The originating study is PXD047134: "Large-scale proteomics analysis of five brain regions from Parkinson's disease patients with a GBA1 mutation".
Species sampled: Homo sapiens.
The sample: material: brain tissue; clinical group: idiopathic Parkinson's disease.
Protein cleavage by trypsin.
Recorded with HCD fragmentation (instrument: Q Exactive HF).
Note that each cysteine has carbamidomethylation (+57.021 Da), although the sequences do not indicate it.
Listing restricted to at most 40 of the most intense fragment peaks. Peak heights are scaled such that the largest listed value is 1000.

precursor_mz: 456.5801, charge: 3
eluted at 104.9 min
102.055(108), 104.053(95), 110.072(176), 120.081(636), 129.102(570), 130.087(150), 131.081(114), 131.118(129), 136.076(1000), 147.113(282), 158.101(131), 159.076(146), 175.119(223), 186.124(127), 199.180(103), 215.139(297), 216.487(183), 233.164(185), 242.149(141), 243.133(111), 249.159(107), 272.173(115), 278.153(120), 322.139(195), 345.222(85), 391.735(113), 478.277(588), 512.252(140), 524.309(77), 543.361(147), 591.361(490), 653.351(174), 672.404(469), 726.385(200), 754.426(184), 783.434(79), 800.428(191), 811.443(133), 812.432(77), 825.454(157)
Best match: LEDGKVTISFMK (firm, 99%)
Elemental formula: C61H102N14O19S; Share of listed intensity explained: 33%; Cleavages seen: 6 of 11; Taxon: Homo sapiens; Neutral mass: 1366.718 Da
Labelled peaks: 147.113 = y(1); 278.153 = y(2); 512.252 = y(4); 726.385 = y(6); 825.454 = y(7); 243.133 = b(2); 129.102 = y(1)-H2O; 130.087 = y(1)-NH3; 215.139 = a(2); 102.055 = immonium E; 104.053 = immonium M; 120.081 = immonium F
Likely co-fragmented peptide: TGYLGFVR (2+, m/z 456.75): 159.076 = b(2); 175.119 = y(1); 322.139 = b(3); 478.277 = y(4); 591.361 = y(5); 754.426 = y(6); 811.443 = y(7)